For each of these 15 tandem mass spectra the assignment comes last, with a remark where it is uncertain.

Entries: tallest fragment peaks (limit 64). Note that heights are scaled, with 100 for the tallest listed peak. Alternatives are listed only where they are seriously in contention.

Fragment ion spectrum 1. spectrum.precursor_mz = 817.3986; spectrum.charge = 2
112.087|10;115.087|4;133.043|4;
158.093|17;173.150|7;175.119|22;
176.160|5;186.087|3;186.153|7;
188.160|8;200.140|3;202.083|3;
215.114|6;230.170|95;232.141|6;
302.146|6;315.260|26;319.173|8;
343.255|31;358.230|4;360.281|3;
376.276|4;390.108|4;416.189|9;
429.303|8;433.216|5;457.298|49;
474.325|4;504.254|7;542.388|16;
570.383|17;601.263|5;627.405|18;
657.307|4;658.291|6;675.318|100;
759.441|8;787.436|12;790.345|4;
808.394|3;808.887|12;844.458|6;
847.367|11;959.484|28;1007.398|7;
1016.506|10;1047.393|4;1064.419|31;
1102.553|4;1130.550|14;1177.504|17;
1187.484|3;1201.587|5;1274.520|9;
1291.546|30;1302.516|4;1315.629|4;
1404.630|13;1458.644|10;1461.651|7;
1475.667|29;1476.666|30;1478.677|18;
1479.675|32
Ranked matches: {"[+229.1629]-LNLGC[+57.0215]GDGNANSGR": 0.99}
Marked peaks:
y(1) 175.119
y(2) 232.141
y(3) 319.173
y(4) 433.216
y(5) 504.254
y(7) 675.318
y(8) 790.345
y(9) 847.367
y(10) 1007.398
y(11) 1064.419
y(12) 1177.504
y(13) 1291.546
b(1) 343.255
b(2) 457.298
b(3) 570.383
b(4) 627.405
b(5) 787.436
b(6) 844.458
b(7) 959.484
b(8) 1016.506
b(9) 1130.550
b(10) 1201.587
b(11) 1315.629
y(1)-NH3 158.093
y(2)-NH3 215.114
y(3)-NH3 302.146
y(4)-NH3 416.189
y(7)-H2O 657.307
y(7)-NH3 658.291
y(11)-NH3 1047.393
y(13)-NH3 1274.520
a(1) 315.260
a(2) 429.303
a(3) 542.388
a(5) 759.441
a(9) 1102.553
parent-H2O^2+ 808.394
parent-NH3^2+ 808.887
internal NA 186.087
internal NS 202.083
internal GC[+57.0215]GD 390.108
imm. R-NH3 112.087
imm. C(cam) 133.043
whole tag 230.170

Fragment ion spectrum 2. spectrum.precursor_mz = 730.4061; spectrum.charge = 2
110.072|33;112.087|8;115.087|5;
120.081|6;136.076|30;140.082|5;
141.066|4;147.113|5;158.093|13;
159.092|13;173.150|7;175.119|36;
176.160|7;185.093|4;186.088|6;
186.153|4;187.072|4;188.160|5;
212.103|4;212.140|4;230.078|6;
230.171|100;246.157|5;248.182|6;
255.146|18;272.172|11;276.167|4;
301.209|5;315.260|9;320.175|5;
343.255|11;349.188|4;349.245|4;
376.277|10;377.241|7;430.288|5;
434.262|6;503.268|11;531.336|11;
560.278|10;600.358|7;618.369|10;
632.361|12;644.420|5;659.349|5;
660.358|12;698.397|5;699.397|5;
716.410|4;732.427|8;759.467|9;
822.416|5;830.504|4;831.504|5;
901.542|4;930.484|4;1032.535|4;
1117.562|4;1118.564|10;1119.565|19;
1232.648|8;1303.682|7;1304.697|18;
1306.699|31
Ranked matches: {"[+229.1629]-ISTLNAANSSPR": 0.99}
Marked peaks:
y(1) 175.119
y(2) 272.172
y(5) 560.278
y(11) 1117.562
b(1) 343.255
b(2) 430.288
b(3) 531.336
b(4) 644.420
y(1)-NH3 158.093
y(2)-NH3 255.146
a(1) 315.260
imm. R-NH3 112.087
whole tag 230.171

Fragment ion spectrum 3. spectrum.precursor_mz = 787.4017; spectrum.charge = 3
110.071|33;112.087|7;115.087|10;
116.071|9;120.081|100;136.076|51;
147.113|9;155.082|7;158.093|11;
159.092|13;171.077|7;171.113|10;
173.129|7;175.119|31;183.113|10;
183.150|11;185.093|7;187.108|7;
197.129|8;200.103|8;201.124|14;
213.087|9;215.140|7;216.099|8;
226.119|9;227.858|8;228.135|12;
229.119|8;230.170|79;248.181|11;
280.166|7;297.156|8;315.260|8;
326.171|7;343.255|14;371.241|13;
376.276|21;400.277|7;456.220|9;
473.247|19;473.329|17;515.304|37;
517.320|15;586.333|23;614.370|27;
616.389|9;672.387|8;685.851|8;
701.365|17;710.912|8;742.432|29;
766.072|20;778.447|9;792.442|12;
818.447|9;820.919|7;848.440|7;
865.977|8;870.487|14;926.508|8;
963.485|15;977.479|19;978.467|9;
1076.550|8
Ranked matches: {"[+229.1629]-FGLEFFREDAQAAVDLM[+15.9949]R": 0.60}
Marked peaks:
y(1) 175.119
b(9)^2+ 685.851
b(12)^2+ 820.919
b(15)^2+ 963.485
y(1)-NH3 158.093
y(3)-CH4SO 371.241
y(9)-CH4SO 926.508
parent-CH4SO^3+ 766.072
imm. R-NH3 112.087
imm. F 120.081
whole tag 230.170

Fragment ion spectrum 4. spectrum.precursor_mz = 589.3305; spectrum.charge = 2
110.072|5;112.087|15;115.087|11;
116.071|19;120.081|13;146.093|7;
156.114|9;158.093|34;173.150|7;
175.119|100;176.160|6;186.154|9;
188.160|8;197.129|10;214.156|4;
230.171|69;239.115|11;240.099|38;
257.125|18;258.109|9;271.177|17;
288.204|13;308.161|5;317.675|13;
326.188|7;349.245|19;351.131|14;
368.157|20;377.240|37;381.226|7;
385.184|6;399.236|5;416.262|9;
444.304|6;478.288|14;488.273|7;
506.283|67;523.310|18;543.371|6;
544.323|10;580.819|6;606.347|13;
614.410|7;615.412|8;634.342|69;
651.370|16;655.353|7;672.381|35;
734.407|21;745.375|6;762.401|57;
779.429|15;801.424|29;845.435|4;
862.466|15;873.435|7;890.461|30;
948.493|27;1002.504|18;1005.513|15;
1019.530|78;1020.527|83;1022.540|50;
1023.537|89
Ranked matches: {"[+229.1629]-FEQQQLR": 0.99}
Marked peaks:
y(1) 175.119
y(2) 288.204
y(3) 416.262
y(4) 544.323
y(5) 672.381
y(6) 801.424
b(1) 377.240
b(2) 506.283
b(3) 634.342
b(4) 762.401
b(5) 890.461
y(1)-NH3 158.093
y(2)-NH3 271.177
y(3)-NH3 399.236
y(5)-NH3 655.353
b(2)-H2O 488.273
b(4)-NH3 745.375
b(5)-NH3 873.435
a(1) 349.245
a(2) 478.288
a(3) 606.347
a(4) 734.407
a(5) 862.466
parent-NH3^2+ 580.819
internal EQ-H2O 240.099
internal QQ 257.125
internal EQ 258.109
internal QQQ 385.184
imm. R-NH3 112.087
imm. F 120.081
whole tag 230.171

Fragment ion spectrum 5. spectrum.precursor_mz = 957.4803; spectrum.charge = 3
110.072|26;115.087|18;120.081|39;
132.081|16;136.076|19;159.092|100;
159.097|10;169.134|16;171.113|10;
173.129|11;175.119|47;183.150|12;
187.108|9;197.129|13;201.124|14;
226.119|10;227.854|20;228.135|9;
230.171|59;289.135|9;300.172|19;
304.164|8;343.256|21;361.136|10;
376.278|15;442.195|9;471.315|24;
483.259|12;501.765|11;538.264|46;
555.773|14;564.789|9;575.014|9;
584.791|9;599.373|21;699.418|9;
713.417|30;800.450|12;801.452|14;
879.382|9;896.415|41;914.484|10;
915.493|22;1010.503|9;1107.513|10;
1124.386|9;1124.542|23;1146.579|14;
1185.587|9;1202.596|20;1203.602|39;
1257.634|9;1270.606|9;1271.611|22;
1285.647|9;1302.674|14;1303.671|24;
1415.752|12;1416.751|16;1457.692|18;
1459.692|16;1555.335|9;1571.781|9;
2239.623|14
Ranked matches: {"[+229.1629]-LQQNSNSGSGVLWFNIGSVDSFER": 0.99}
Marked peaks:
y(1) 175.119
y(2) 304.164
y(3)^2+ 226.119
y(4) 538.264
y(8) 896.415
y(11) 1270.606
b(1) 343.256
b(2) 471.315
b(3) 599.373
b(4) 713.417
b(5) 800.450
b(6) 914.484
b(10) 1202.596
y(8)-NH3 879.382
imm. F 120.081
imm. W 159.092
whole tag 230.171

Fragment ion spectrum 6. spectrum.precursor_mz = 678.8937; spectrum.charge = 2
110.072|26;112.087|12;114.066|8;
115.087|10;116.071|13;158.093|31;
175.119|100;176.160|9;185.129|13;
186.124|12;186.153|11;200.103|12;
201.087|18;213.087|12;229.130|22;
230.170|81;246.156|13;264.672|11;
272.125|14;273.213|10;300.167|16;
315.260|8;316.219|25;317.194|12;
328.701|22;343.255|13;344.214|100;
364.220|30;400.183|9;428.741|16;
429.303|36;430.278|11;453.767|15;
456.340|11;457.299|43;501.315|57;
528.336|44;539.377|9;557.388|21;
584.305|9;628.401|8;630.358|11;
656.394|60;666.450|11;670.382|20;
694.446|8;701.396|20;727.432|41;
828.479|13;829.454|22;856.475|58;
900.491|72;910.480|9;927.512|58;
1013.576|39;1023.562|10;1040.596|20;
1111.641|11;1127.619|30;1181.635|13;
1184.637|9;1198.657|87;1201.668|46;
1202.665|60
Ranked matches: {"[+229.1629]-NIAQAEALAAR": 0.99}
Marked peaks:
y(1) 175.119
y(2) 246.156
y(3) 317.194
y(4) 430.278
y(5) 501.315
y(6) 630.358
y(7) 701.396
y(8) 829.454
y(9) 900.491
y(10) 1013.576
b(1) 344.214
b(2) 457.299
b(3) 528.336
b(4) 656.394
b(5) 727.432
b(6) 856.475
b(7) 927.512
b(8) 1040.596
b(9) 1111.641
y(1)-NH3 158.093
y(2)-NH3 229.130
y(3)-NH3 300.167
b(7)-NH3 910.480
b(8)-NH3 1023.562
a(1) 316.219
a(2) 429.303
a(4) 628.401
a(6) 828.479
parent-NH3^2+ 670.382
internal IA 185.129
internal AQ 200.103
internal AE 201.087
internal AEA 272.125
internal AQAE 400.183
imm. R-NH3 112.087
whole tag 230.170

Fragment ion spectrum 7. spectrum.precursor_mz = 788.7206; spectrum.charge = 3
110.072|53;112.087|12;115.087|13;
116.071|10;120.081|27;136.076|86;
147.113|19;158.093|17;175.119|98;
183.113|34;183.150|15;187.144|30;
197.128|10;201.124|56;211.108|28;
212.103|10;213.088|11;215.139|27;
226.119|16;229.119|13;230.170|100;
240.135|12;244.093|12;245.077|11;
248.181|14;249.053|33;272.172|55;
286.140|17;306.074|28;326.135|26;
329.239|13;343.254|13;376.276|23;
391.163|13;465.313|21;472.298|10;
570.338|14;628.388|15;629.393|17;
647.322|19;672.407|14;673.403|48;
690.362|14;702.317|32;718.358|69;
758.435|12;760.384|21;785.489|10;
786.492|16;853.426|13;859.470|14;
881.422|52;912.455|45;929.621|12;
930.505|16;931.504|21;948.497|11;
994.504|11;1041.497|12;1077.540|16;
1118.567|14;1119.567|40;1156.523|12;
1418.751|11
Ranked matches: {"[+229.1629]-NESSAYITIDEPLPNSNDR": 0.99}
Marked peaks:
y(1) 175.119
y(6) 702.317
y(8) 912.455
y(9) 1041.497
y(10) 1156.523
b(4) 647.322
b(5) 718.358
b(6) 881.422
b(7) 994.504
y(1)-NH3 158.093
b(8)-H2O 1077.540
a(5) 690.362
a(6) 853.426
imm. R-NH3 112.087
imm. Y 136.076
whole tag 230.170

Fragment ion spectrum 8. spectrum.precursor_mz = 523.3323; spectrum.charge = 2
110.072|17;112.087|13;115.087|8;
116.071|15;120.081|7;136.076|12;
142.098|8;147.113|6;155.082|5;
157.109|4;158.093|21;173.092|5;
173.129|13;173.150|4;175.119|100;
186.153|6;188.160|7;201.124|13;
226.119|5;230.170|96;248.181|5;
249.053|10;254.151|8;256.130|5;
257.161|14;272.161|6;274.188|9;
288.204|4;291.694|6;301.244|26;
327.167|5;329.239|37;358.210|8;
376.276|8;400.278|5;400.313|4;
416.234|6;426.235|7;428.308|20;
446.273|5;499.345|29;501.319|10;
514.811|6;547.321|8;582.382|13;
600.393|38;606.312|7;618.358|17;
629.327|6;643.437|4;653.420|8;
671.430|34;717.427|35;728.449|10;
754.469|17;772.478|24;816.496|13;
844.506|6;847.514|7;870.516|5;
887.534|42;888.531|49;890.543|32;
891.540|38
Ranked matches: {"[+229.1629]-VVATATVR": 0.99}
Marked peaks:
y(1) 175.119
y(2) 274.188
y(4) 446.273
y(5) 547.321
y(6) 618.358
y(7) 717.427
b(1) 329.239
b(2) 428.308
b(3) 499.345
b(4) 600.393
b(5) 671.430
b(6) 772.478
y(1)-H2O 157.109
y(1)-NH3 158.093
y(2)-NH3 257.161
y(3)-NH3 358.210
b(4)-H2O 582.382
b(5)-H2O 653.420
b(6)-H2O 754.469
a(1) 301.244
a(2) 400.313
a(5) 643.437
internal AT-H2O 155.082
internal AT 173.092
internal TV-CO 173.129
internal TV 201.124
internal VAT-H2O 254.151
internal VAT 272.161
imm. R-NH3 112.087
whole tag 230.170

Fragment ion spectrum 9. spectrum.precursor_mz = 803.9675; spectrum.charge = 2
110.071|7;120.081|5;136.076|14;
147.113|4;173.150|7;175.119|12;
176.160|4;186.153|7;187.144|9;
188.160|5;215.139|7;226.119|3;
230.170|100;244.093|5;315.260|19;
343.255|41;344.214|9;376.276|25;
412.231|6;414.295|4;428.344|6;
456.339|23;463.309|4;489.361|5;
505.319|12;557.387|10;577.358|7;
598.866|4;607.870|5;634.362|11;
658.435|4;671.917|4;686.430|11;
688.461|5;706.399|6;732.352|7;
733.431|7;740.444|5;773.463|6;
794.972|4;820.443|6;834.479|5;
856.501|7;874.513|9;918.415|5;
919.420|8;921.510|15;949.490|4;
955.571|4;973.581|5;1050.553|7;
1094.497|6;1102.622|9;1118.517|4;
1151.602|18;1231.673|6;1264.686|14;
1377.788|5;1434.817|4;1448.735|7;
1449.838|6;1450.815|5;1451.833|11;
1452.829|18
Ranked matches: {"[+229.1629]-LITESTVEEK[+229.1629]": 0.99}
Marked peaks:
y(1) 376.276
y(2) 505.319
y(3) 634.362
y(4) 733.431
y(5) 834.479
y(6) 921.510
y(7) 1050.553
y(8) 1151.602
y(9) 1264.686
b(1) 343.255
b(2) 456.339
b(3) 557.387
b(4) 686.430
b(5) 773.463
b(6) 874.513
b(7) 973.581
b(8) 1102.622
b(9) 1231.673
b(6)-H2O 856.501
b(7)-H2O 955.571
a(1) 315.260
a(2) 428.344
a(4) 658.435
parent-H2O^2+ 794.972
internal IT-CO 187.144
internal IT 215.139
whole tag 230.170

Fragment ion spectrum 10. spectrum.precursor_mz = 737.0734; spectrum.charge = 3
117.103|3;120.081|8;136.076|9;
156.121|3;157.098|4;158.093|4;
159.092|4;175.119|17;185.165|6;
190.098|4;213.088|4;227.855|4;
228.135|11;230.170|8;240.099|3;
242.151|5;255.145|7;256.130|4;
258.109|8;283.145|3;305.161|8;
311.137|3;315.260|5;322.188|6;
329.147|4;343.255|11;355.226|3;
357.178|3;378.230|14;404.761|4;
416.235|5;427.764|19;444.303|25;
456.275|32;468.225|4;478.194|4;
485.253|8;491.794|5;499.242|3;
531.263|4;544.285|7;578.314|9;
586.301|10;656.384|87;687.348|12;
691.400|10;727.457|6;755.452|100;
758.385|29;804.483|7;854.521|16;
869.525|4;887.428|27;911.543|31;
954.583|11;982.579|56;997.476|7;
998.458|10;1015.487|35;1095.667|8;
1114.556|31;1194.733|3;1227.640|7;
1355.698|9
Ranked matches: {"[+229.1629]-ITPDVVGAIVQEATTYFR": 0.99}
Marked peaks:
y(1) 175.119
y(2) 322.188
y(3) 485.253
y(4) 586.301
y(5) 687.348
y(6) 758.385
y(7) 887.428
y(8) 1015.487
y(9) 1114.556
y(10) 1227.640
y(12) 1355.698
b(1) 343.255
b(2) 444.303
b(4) 656.384
b(5) 755.452
b(6) 854.521
b(7) 911.543
b(8) 982.579
b(9) 1095.667
b(10) 1194.733
y(1)-NH3 158.093
y(2)-NH3 305.161
y(3)-NH3 468.225
y(8)-H2O 997.476
y(8)-NH3 998.458
y(8)-H2O^2+ 499.242
a(1) 315.260
a(5) 727.457
a(8) 954.583
internal VG 157.098
internal PD 213.088
internal VQ 228.135
internal QE-H2O 240.099
internal GAI 242.151
internal QE 258.109
internal QEA-H2O 311.137
internal QEA 329.147
internal VQE 357.178
imm. F 120.081
imm. Y 136.076
whole tag 230.170

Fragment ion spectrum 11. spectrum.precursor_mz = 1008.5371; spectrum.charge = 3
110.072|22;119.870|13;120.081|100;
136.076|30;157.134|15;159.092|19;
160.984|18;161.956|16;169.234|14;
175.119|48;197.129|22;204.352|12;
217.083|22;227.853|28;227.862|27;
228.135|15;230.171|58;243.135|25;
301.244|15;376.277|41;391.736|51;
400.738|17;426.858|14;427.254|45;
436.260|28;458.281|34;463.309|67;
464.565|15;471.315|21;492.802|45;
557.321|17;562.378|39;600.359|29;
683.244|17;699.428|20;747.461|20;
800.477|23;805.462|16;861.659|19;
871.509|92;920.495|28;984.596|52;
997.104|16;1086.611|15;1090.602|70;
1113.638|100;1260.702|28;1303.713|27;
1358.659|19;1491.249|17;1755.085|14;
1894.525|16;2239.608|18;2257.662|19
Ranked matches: {"[+229.1629]-LGAEVTAIEFMDTIGGVGIDNEVSK[+229.1629]": 0.99}
Marked peaks:
y(1) 376.277
y(2) 463.309
y(3) 562.378
y(5) 805.462
y(6) 920.495
y(8) 1090.602
y(11) 1303.713
b(3) 471.315
b(4) 600.359
b(5) 699.428
b(6) 800.477
b(7) 871.509
b(8) 984.596
b(9) 1113.638
b(10) 1260.702
internal DT 217.083
internal IGG 228.135
internal IE 243.135
imm. F 120.081
whole tag 230.171

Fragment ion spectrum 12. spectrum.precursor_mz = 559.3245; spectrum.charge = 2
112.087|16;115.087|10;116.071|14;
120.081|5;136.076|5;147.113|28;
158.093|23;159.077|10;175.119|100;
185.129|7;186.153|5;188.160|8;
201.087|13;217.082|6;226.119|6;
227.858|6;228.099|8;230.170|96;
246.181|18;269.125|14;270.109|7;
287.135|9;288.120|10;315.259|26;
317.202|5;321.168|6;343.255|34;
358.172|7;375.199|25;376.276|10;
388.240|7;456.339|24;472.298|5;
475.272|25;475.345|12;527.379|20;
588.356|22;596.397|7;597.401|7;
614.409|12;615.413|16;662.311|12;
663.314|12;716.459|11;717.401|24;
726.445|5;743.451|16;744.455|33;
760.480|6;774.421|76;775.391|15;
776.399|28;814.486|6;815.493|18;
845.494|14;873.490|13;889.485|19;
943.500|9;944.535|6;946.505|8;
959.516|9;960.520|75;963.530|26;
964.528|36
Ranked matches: {"[+229.1629]-ILASEAER": 0.99}
Marked peaks:
y(1) 175.119
y(3) 375.199
y(6) 662.311
y(7) 775.391
b(1) 343.255
b(2) 456.339
b(3) 527.379
b(4) 614.409
b(5) 743.451
b(6) 814.486
y(1)-NH3 158.093
y(2)-NH3 287.135
y(3)-NH3 358.172
b(4)-H2O 596.397
a(1) 315.259
internal ASE-H2O 270.109
internal ASE 288.120
imm. R-NH3 112.087
whole tag 230.170

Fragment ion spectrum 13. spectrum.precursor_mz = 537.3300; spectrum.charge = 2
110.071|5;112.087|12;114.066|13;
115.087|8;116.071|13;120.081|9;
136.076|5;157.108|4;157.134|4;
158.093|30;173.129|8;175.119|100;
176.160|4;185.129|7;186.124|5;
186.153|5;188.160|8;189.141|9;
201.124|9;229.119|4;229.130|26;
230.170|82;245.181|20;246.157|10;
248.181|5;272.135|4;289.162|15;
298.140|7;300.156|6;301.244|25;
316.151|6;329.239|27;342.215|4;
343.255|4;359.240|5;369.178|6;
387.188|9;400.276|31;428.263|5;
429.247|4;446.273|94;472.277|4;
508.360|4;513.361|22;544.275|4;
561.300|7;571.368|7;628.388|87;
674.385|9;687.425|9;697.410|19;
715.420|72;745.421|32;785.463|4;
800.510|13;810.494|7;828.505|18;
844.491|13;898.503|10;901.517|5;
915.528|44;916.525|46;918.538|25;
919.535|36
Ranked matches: {"[+229.1629]-VALDSLAR": 0.99}
Marked peaks:
y(1) 175.119
y(2) 246.157
y(3) 359.240
y(4) 446.273
y(5) 561.300
y(6) 674.385
y(7) 745.421
b(1) 329.239
b(2) 400.276
b(3) 513.361
b(4) 628.388
b(5) 715.420
b(6) 828.505
y(1)-H2O 157.108
y(1)-NH3 158.093
y(2)-NH3 229.130
y(3)-NH3 342.215
y(4)-H2O 428.263
y(4)-NH3 429.247
y(5)-NH3 544.275
b(5)-H2O 697.410
b(6)-H2O 810.494
a(1) 301.244
a(5) 687.425
a(6) 800.510
internal AL-CO 157.134
internal SL-CO 173.129
internal AL 185.129
internal SL 201.124
internal LD 229.119
internal LDS-H2O 298.140
internal ALD 300.156
internal LDS 316.151
internal ALDS 387.188
imm. R-NH3 112.087
whole tag 230.170

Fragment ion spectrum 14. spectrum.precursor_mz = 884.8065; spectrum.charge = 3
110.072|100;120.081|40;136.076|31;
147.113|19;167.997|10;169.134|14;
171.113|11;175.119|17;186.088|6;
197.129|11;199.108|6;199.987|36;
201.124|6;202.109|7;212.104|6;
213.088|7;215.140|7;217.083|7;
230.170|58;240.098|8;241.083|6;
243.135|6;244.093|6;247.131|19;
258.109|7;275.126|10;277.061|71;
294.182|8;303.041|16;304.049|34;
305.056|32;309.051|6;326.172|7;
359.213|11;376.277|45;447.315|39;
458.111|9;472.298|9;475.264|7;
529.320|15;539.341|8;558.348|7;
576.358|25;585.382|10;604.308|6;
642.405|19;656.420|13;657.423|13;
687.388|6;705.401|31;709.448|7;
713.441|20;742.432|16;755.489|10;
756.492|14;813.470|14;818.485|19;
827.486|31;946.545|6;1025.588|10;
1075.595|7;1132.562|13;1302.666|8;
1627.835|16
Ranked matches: {"[+229.1629]-EGLLANPTPVEGLSAEQIESVNR": 0.98}
Marked peaks:
y(1) 175.119
y(4) 475.264
y(5) 604.308
y(10) 1132.562
y(12) 1302.666
y(15) 1627.835
b(1) 359.213
b(3) 529.320
b(4) 642.405
b(5) 713.441
b(6) 827.486
b(8) 1025.588
whole tag 230.170

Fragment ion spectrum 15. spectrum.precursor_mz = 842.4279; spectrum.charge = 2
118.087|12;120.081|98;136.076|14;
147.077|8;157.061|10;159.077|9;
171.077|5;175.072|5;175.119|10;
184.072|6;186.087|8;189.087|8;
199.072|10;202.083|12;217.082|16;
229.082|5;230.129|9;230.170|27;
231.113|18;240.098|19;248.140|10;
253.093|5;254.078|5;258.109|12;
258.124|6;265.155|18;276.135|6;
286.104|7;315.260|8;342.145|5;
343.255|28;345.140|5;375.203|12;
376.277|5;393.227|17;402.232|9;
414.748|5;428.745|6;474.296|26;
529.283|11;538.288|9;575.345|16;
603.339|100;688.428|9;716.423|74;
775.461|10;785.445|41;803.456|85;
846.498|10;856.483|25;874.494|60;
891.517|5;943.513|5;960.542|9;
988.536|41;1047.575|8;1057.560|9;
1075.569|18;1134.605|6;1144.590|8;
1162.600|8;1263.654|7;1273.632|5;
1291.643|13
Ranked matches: {"[+229.1629]-LMELSANSSEQFV": 0.99}
Marked peaks:
y(1) 118.087
y(2) 265.155
b(1) 343.255
b(2) 474.296
b(3) 603.339
b(4) 716.423
b(5) 803.456
b(6) 874.494
b(7) 988.536
b(8) 1075.569
b(9) 1162.600
b(10) 1291.643
y(3)-H2O 375.203
b(5)-H2O 785.445
b(6)-H2O 856.483
b(8)-H2O 1057.560
b(9)-H2O 1144.590
b(10)-H2O 1273.632
a(1) 315.260
a(3) 575.345
a(4) 688.428
a(5) 775.461
a(6) 846.498
a(7) 960.542
a(8) 1047.575
a(9) 1134.605
a(10) 1263.654
internal SS-CO 147.077
internal SS-H2O 157.061
internal SA 159.077
internal SS 175.072
internal NS-H2O 184.072
internal AN 186.087
internal SE-CO 189.087
internal SE-H2O 199.072
internal NS 202.083
internal SE 217.082
internal EQ-H2O 240.098
internal QF-CO 248.140
internal EQ 258.109
internal QF 276.135
internal SEQ 345.140
imm. F 120.081
whole tag 230.170

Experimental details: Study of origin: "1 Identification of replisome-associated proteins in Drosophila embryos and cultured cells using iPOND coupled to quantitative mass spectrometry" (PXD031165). Species sampled: Drosophila melanogaster. Conditions of this sample: extract: iPOND streptavidin pull-down of EdU-labelled nascent chromatin; multiplexed conditions: EdU pulse and thymidine chase replicates. Proteins were digested with trypsin. The method of fragmentation was HCD.